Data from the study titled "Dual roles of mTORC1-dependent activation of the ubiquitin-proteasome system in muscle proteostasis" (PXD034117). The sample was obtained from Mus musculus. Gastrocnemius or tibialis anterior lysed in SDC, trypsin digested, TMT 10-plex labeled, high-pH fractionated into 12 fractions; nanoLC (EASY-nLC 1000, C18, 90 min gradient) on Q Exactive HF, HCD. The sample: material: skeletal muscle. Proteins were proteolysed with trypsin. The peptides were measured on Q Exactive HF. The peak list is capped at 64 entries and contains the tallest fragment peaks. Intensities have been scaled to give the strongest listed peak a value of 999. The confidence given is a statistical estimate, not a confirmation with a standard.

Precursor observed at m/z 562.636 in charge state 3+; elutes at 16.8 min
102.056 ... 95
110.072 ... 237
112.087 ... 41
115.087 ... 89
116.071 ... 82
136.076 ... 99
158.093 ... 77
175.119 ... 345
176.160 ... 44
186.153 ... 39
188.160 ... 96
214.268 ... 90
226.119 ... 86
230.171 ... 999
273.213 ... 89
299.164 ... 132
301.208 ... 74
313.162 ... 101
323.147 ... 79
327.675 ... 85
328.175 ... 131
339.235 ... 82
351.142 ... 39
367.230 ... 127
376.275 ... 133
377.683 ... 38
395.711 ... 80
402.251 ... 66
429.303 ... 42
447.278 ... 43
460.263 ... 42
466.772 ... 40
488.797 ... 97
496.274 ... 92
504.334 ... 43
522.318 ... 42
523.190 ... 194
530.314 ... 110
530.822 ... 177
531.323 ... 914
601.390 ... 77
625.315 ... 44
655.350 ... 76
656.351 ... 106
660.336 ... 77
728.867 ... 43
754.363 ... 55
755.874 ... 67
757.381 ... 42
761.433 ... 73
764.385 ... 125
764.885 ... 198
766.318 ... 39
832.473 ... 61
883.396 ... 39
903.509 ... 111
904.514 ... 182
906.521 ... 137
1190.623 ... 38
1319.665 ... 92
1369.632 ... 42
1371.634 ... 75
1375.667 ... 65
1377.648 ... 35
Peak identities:
| m/z | ion |
|---|---|
| 175.119 | y1 |
| 402.251 | y5(2+) |
| 466.772 | y6(2+) |
| 1190.623 | y8 |
| 1319.665 | y9 |
| 660.336 | y9(2+) |
| 367.230 | b1 |
| 496.274 | b2 |
| 625.315 | b3 |
| 313.162 | b3(2+) |
| 754.363 | b4 |
| 377.683 | b4(2+) |
| 883.396 | b5 |
| 656.351 | b7(2+) |
| 158.093 | y1-NH3 |
| 339.235 | a1 |
| 102.056 | imm E |
| 110.072 | imm H |
| 112.087 | imm R-NH3 |
| 230.171 | cleaved tag |
Best candidate: (tmt)-HEEEEAK(tmt)AER (99%)
Modifications: a TMT 6/10/11-plex tag on the N-terminus and a TMT 6/10/11-plex tag on K7; Theoretical neutral mass: 1684.8786 Da; Explained intensity: 38%; Cleavages seen: 7 of 9; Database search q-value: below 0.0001; From protein: Proteasome subunit alpha type-4 (Psma4, Q9R1P0); Protein's organism: Mus musculus; Precursor neutral mass: 1684.886 Da; Stretches of unproven order: A6-K7, A8-E9